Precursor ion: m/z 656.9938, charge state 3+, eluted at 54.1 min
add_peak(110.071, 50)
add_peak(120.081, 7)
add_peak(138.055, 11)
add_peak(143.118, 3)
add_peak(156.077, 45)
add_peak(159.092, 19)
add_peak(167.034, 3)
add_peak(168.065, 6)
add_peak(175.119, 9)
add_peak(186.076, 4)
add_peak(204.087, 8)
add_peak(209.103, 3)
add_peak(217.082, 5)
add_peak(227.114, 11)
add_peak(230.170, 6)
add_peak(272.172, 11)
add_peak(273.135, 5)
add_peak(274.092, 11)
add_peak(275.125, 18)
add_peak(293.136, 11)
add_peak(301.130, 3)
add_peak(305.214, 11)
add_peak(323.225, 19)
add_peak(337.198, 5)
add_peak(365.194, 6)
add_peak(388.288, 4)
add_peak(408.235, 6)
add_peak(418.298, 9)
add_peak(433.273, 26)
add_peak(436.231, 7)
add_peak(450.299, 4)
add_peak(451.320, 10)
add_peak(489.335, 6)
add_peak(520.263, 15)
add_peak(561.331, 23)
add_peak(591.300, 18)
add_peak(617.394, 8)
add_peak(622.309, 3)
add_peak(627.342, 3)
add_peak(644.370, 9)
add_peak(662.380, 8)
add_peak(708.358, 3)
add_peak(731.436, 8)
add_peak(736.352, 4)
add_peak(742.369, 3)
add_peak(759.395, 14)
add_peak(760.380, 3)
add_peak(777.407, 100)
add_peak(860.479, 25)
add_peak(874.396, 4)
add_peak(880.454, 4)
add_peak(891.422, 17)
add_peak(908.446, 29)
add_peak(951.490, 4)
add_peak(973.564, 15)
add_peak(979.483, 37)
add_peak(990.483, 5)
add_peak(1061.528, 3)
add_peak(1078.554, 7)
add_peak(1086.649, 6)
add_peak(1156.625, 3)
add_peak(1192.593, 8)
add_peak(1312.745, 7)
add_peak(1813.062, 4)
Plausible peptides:
1. [TMTpro]-QQTDMAVNWAGGLHH: very strong, 99%
Modifications: a TMTpro tag on the N-terminus; Intensity explained: 66%; Backbone bonds with an ion: 12 of 14; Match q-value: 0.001; Source protein: histone deacetylase (Hdac2, B1WBY8); Protein positions: 186-200
Fragment annotation:
| m/z | ion |
|---|---|
| 110.071 | imm. H |
| 156.077 | y1 |
| 159.092 | imm. W |
| 217.082 | int. TD |
| 273.135 | int. NW-28 |
| 275.125 | y2-18 |
| 293.136 | y2 |
| 301.130 | int. NW |
| 305.214 | intact tag |
| 365.194 | int. GGLH |
| 433.273 | b1 |
| 520.263 | y5 |
| 561.331 | b2 |
| 591.300 | y6 |
| 644.370 | b3-18 |
| 662.380 | b3 |
| 759.395 | b4-18 |
| 760.380 | b4-17 |
| 777.407 | b4 |
| 874.396 | y8-17 |
| 880.454 | a5 |
| 891.422 | y8 |
| 908.446 | b5 |
| 951.490 | a6 |
| 979.483 | b6 |
| 990.483 | y9 |
| 1061.528 | y10 |
| 1078.554 | b7 |
| 1192.593 | b8 |

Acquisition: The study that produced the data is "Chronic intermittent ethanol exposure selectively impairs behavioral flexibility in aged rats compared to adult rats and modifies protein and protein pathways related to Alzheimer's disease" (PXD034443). Species of origin: Rattus norvegicus. Sample details: material: hippocampus; time: young adult (8 weeks old at start); tmt mix: ethanol gavage and water gavage rats; fraction: 22. Peptides were generated by digestion with trypsin. Acquisition was done on Q Exactive HF.